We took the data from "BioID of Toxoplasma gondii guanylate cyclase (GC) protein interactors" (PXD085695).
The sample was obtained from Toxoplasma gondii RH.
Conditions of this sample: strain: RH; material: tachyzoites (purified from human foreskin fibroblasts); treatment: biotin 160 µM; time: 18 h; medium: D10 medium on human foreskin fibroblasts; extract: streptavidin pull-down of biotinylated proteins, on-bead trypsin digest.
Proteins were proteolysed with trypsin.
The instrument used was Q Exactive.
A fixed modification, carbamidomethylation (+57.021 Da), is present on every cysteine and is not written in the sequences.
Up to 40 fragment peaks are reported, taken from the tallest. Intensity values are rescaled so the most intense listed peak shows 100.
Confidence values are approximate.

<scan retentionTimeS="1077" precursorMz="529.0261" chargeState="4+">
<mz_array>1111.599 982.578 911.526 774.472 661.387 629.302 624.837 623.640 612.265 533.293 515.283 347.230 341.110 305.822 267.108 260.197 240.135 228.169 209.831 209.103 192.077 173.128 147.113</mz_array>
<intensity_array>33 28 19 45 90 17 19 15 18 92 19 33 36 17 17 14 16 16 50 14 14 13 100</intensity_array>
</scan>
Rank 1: VKENDAAHHEAHLKGESIK
Posterior probability: 0.99
Mods: none
Molecular formula: C90H145N29O30
Monoisotopic mass: 2112.0712 Da
Precursor error: +1.9 ppm
Explained intensity: 76%
Matched peaks: y1+ 147.113, y5+ 533.293, y6+ 661.387, y7+ 774.472, y3+ 347.230, y10+ 1111.599, y9+ 982.578, y8+ 911.526, y5-H2O+ 515.283, y11++ 624.837, HE internal 267.108, y17+++ 629.302, b2+ 228.169, y2+ 260.197, AH internal 209.103